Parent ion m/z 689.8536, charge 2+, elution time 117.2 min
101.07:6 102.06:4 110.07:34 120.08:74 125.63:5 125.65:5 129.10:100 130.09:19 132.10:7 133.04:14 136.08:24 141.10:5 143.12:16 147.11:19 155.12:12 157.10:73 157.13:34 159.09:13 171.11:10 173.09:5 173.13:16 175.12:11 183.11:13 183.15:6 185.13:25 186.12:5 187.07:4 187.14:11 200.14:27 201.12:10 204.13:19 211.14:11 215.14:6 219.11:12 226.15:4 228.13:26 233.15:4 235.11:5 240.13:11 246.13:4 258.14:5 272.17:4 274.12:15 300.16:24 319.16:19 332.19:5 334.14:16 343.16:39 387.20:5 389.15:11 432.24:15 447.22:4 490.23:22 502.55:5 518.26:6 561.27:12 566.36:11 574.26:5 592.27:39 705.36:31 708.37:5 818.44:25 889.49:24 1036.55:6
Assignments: 147.11 -> y(1) +K | 204.13 -> y(2) +G | 319.16 -> y(3) +D | 432.24 -> y(4) +L | 592.27 -> y(5) +C[+57.0215] | 705.36 -> y(6) +L | 818.44 -> y(7) +L | 889.49 -> y(8) +A | 1036.55 -> y(9) +F | 157.10 -> b(1) +[+43.0058]-L | 228.13 -> b(2) +A | 343.16 -> b(3) +D | 490.23 -> b(4) +F | 561.27 -> b(5) +A | 130.09 -> y(1)-NH3 | 186.12 -> y(2)-H2O | 574.26 -> y(5)-H2O | 129.10 -> a(1) | 200.14 -> a(2) | 157.13 -> AL-CO internal | 185.13 -> AL internal | 187.07 -> AD internal | 219.11 -> FA internal | 246.13 -> LC[+57.0215]-CO internal | 274.12 -> LC[+57.0215] internal | 332.19 -> FAL internal | 334.14 -> ADF internal | 389.15 -> C[+57.0215]LD internal | 447.22 -> DFAL internal | 120.08 -> F immonium | 133.04 -> C(cam) immonium
Proposed peptide: [+43.0058]-LADFALLC[+57.0215]LDGK - high
Chemical formula: C61H99N15O19S
Precursor mass error: -2.6 ppm
Bond coverage: 11 of 11
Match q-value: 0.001
From protein: Lactotransferrin (LTF, P02788)
Position in protein: 587-598
Neutral mass: 1377.693 Da
Residues whose order the peaks leave open: none

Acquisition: Species listed for the study: Mycobacterium tuberculosis and Homo sapiens. Proteins digested by filter-aided sample preparation (FASP) with trypsin; shotgun LC-MS/MS on an Ultimate 3000 nano-LC coupled to a Q Exactive mass spectrometer, data-dependent acquisition. Digestion protease: trypsin. The fragmentation method was HCD, and the measurements were made on Q Exactive.